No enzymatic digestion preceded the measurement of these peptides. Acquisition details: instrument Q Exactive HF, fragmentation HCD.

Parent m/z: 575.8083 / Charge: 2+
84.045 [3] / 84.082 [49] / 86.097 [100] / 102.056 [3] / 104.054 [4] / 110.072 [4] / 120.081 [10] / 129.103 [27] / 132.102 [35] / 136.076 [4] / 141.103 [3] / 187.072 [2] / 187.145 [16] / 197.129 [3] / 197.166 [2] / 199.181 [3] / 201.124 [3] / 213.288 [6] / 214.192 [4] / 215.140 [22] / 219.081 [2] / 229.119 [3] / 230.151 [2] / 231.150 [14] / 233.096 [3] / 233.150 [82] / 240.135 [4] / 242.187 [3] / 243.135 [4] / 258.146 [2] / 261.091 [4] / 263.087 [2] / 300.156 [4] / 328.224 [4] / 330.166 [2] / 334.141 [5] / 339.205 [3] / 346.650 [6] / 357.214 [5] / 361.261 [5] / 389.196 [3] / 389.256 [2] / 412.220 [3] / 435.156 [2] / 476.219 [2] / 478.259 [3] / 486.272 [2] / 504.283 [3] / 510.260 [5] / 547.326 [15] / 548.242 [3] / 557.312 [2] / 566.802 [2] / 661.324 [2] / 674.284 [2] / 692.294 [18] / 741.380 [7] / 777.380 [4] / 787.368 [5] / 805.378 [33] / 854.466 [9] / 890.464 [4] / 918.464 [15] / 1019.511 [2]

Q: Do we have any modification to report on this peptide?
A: Yes - oxidation on M4.

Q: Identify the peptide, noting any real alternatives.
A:
#1 KEAM[Oxidation]TDIITL (confident)

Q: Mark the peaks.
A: 84.045 is imm. E-18; 84.082 is imm. K-17; 86.097 is imm. L/I; 102.056 is imm. E; 104.054 is imm. M; 132.102 is y1; 201.124 is int(DI-28); 215.140 is y2-18; 219.081 is int(AM[Oxidation]); 229.119 is int(DI); 230.151 is a2; 233.150 is y2; 240.135 is b2-18; 258.146 is b2; 328.224 is y3-18; 330.166 is int(TDI); 346.650 is b6^2; 412.220 is b4-64; 435.156 is int(AM[Oxidation]TD); 476.219 is b4; 510.260 is b9^2; 566.802 is parent-18^2; 674.284 is b6-18; 692.294 is b6; 741.380 is b7-64; 777.380 is a7; 787.368 is b7-18; 805.378 is b7; 854.466 is b8-64; 890.464 is a8; 918.464 is b8; 1019.511 is b9

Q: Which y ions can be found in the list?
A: y1 and y2.

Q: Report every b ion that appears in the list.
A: b2, b4, b6, b7, b8 and b9.